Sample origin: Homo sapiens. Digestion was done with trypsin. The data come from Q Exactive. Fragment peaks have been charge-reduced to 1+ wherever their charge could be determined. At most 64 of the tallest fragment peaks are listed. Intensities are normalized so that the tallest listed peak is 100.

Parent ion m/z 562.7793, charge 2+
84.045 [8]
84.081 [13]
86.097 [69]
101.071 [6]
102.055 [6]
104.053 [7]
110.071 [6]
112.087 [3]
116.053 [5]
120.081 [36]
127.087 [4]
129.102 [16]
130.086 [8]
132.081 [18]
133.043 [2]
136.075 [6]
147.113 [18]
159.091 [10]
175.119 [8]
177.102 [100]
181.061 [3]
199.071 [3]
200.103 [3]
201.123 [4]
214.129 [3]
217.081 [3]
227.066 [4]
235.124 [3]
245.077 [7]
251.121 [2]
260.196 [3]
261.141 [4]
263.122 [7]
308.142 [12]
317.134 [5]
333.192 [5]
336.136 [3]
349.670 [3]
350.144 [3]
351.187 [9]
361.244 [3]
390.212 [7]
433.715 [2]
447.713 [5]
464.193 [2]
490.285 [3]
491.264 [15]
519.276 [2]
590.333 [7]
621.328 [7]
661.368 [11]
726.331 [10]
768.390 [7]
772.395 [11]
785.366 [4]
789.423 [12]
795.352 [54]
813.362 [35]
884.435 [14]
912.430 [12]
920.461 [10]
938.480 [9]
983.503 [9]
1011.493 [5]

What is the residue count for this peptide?
Residues: 9.

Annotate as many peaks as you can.
147.113 -> y1 +K, 333.192 -> y2 +W, 390.212 -> y3 +G, 491.264 -> y4 +T, 590.333 -> y5 +V, 661.368 -> y6 +A, 789.423 -> y7 +Q, 920.461 -> y8 +M, 336.136 -> b2 +[Carbamidomethyl]-FM, 464.193 -> b3 +Q, 129.102 -> y1-H2O, 130.086 -> y1-NH3, 772.395 -> y7-NH3, 177.102 -> a1, 308.142 -> a2, 84.045 -> Q-NH3 immonium, 84.081 -> K-NH3 immonium, 101.071 -> Q immonium, 104.053 -> M immonium, 120.081 -> F immonium, 159.091 -> W immonium

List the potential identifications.
1) [Carbamidomethyl]-FMQAVTGWK [probable]

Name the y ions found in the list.
y1, y2, y3, y4, y5, y6, y7 and y8.

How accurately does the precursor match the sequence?
Calculated m/z: 562.7815; error: -3.9 ppm.

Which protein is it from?
Angiotensinogen (AGT, P01019), residues 245 to 253.

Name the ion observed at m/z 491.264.
m/z: 491.264 | Ion: y4 | Description: the last 4 residues (TGWK), charge 1+